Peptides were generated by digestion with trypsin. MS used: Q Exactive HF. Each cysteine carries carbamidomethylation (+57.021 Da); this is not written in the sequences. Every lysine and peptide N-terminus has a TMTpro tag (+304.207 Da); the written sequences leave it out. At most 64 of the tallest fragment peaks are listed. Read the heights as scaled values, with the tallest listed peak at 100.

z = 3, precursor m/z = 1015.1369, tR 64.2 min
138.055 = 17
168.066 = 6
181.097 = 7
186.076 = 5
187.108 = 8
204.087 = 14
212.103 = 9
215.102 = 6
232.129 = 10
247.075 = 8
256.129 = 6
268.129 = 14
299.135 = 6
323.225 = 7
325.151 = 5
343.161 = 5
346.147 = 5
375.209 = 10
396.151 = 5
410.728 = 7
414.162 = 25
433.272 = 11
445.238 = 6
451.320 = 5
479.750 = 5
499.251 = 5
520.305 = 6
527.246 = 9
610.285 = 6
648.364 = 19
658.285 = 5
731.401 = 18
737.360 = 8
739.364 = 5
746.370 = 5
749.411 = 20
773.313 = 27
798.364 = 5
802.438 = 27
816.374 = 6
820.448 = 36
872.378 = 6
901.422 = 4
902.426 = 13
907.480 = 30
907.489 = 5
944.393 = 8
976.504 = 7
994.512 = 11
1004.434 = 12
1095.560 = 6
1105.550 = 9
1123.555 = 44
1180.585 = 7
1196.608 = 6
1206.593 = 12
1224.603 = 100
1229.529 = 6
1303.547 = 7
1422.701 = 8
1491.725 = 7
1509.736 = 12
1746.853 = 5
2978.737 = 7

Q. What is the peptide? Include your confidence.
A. {"QSQTASSETPTSPASSSTPNSDIMDVN": 0.99}

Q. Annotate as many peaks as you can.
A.
* 212.10 = PN internal
* 215.10 = y2-NH3
* 232.13 = y2
* 247.08 = MD internal
* 256.13 = SPA internal
* 299.14 = PNS internal
* 343.16 = SPAS internal
* 414.16 = PNSD internal
* 433.27 = b1
* 520.31 = b2
* 527.25 = PNSDI internal
* 648.36 = b3
* 658.29 = PNSDIM internal
* 731.40 = b4-H2O
* 749.41 = b4
* 802.44 = b5-H2O
* 820.45 = b5
* 907.48 = b6
* 976.50 = b7-H2O
* 994.51 = b7
* 1004.43 = y9
* 1095.56 = a8
* 1105.55 = b8-H2O
* 1123.56 = b8
* 1196.61 = a9
* 1206.59 = b9-H2O
* 1224.60 = b9
* 1422.70 = b11
* 1491.73 = b12-H2O
* 1509.74 = b12
* 1746.85 = b15-H2O

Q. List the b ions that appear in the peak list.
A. b1, b2, b3, b4, b5, b6, b7, b8, b9, b11 and b12.

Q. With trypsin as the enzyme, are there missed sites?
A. Count: 0.